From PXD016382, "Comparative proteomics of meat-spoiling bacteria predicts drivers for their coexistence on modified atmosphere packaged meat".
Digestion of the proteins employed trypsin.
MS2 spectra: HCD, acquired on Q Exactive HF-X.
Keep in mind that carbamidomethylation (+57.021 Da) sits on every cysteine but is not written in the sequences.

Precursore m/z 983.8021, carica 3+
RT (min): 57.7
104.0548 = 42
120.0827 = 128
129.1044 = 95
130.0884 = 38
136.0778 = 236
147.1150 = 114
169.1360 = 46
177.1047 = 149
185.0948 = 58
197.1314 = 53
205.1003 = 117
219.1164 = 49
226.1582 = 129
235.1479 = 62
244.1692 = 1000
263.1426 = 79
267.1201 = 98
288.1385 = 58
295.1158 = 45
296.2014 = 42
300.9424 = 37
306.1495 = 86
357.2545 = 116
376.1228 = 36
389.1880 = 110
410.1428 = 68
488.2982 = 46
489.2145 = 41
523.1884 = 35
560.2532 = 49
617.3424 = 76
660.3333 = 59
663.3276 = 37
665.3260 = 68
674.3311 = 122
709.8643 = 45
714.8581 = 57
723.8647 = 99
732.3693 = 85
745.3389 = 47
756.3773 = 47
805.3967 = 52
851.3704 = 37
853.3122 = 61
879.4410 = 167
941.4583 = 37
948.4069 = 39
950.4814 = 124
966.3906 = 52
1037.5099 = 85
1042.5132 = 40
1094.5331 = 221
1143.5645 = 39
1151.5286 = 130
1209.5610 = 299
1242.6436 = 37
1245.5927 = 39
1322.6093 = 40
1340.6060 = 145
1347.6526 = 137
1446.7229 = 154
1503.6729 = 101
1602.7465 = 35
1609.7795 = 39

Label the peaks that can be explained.
ion	m/z
y1 +K	147.12
y2 +P	244.17
y3 +I	357.25
y4 +M	488.30
y5 +E	617.34
y6 +D	732.37
y7 +F	879.44
y8 +A	950.48
y9 +S	1037.51
y10 +G	1094.53
y11 +N[Deamidated]	1209.56
y12 +M	1340.61
y13 +Y	1503.67
y14 +V	1602.75
b2 +GF	205.10
b3 +T	306.15
b11	1151.53
b13 +PV	1347.65
b13++	674.33
b14 +V	1446.72
b14++	723.86
b15 +Y	1609.78
b15++	805.40
y1-H2O	129.10
y1-NH3	130.09
y2-H2O	226.16
y17-H2O++	941.46
b3-H2O	288.14
b4-H2O	389.19
b13-H2O++	665.33
b14-H2O++	714.86
a2	177.10
int(PV-CO)	169.14
int(PV)	197.13
int(AF)	219.12
int(VY-CO)	235.15
int(VY)	263.14
int(YM-CO)	267.12
int(YM)	295.12
int(PVV)	296.20
int(DEM)	376.12
int(YMN[Deamidated])	410.14
int(YSHT)	489.21
M immonium	104.05
F immonium	120.08
Y immonium	136.08

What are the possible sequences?
GFTTGQAYSHTPVVYMN[Deamidated]GSAFDEMIPK (99%)

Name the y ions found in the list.
y1, y2, y3, y4, y5, y6, y7, y8, y9, y10, y11, y12, y13 and y14.

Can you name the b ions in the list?
b2, b3, b11, b13, b14 and b15.